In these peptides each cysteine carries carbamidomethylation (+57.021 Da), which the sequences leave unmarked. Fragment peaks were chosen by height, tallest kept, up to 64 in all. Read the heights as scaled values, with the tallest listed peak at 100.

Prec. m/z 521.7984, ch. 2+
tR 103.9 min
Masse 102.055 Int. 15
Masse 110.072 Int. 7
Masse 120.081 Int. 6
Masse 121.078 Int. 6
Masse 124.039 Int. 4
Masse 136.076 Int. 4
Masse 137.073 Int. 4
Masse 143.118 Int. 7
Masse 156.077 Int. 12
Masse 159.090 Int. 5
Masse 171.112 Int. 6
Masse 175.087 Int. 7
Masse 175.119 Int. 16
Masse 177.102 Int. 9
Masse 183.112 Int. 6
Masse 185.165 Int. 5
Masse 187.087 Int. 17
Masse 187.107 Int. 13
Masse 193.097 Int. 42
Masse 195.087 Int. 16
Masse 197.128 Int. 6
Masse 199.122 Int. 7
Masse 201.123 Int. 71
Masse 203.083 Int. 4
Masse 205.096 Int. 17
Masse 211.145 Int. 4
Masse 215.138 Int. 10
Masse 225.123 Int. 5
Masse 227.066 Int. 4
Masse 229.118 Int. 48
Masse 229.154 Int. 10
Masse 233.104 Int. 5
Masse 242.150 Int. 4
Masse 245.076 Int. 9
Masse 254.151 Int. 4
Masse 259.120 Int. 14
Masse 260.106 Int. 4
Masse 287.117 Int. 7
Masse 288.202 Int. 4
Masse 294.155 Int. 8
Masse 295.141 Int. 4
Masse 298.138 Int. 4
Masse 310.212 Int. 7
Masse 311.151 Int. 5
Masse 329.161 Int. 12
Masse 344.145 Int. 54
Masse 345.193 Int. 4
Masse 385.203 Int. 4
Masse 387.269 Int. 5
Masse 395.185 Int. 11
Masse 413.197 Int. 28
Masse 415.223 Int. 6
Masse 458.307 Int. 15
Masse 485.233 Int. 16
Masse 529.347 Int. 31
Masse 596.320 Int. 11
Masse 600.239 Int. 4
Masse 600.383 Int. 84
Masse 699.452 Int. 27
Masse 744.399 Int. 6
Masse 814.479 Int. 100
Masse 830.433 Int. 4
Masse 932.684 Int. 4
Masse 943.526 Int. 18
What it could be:
#1 VEDVAAAVIR - 0.99
Modifications: none
Chemical formula: C45H79N13O15
Monoisotopic mass: 1041.5819 Da
Error: +0.4 ppm
Share of listed intensity explained: 56%
Bond coverage: 9 of 9
Precursor neutral mass: 1041.582 Da
Residues the ladder does not order: none
Peaks accounted for: 814.479 [y8] | 600.383 [y6] | 201.123 [a2] | 344.145 [b3] | 229.118 [b2] | 529.347 [y5] | 699.452 [y7] | 943.526 [y9] | 175.119 [y1] | 458.307 [y4] | 102.055 [E immonium] | 245.076 [int(ED)] | 143.118 [int(VA-CO)] | 171.112 [int(VA)] | 387.269 [y3] | 227.066 [int(ED-H2O)] | 288.202 [y2] | 242.150 [int(VAA)]

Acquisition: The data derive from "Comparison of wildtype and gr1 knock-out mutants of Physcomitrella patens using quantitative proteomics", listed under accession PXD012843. Sample: Physcomitrium patens. Digestion: trypsin. The instrument in this experiment was Q Exactive; ions were fragmented by HCD.